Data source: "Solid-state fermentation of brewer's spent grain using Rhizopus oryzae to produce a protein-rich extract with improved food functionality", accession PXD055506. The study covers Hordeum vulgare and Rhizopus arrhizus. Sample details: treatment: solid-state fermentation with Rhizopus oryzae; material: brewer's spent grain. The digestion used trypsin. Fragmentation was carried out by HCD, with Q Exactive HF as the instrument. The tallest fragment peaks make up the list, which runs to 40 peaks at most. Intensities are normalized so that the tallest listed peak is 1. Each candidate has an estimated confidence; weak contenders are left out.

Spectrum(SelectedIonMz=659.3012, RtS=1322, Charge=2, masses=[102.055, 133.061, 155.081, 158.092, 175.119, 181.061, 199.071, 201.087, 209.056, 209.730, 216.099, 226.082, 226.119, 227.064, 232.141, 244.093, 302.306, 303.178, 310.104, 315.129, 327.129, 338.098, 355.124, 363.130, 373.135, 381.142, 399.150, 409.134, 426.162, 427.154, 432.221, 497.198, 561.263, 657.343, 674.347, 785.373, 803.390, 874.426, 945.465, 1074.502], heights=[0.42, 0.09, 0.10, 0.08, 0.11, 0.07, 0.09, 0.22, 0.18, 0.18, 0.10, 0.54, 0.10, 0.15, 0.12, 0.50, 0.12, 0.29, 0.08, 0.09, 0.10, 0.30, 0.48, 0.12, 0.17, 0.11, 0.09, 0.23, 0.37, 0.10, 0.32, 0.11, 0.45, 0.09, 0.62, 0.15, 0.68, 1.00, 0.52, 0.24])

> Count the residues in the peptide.
The peptide has 12 residues.

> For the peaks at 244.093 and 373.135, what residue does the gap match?
With a residue mass of 129.043, glutamate (E) matches the gap of 129.042.

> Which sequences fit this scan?
ENEAAELEEAGR
Estimated probability: 0.99

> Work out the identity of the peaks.
175.119 is y1+ +R | 232.141 is y2+ +G | 303.178 is y3+ +A | 432.221 is y4+ +E | 561.263 is y5+ +E | 674.347 is y6+ +L | 803.390 is y7+ +E | 874.426 is y8+ +A | 945.465 is y9+ +A | 1074.502 is y10+ +E | 244.093 is b2+ +EN | 373.135 is b3+ +E | 158.092 is y1-NH3+ | 785.373 is y7-H2O+ | 226.082 is b2-H2O+ | 227.064 is b2-NH3+ | 355.124 is b3-H2O+ | 426.162 is b4-H2O+ | 497.198 is b5-H2O+ | 102.055 is a1+ | 216.099 is a2+ | 201.087 is int EA | 315.129 is int NEA

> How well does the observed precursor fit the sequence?
+2.6 ppm, based on a calculated m/z of 659.2995.

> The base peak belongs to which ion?
Peak m/z 874.426 -> y8+: the last 8 residues (AELEEAGR), charge 1+.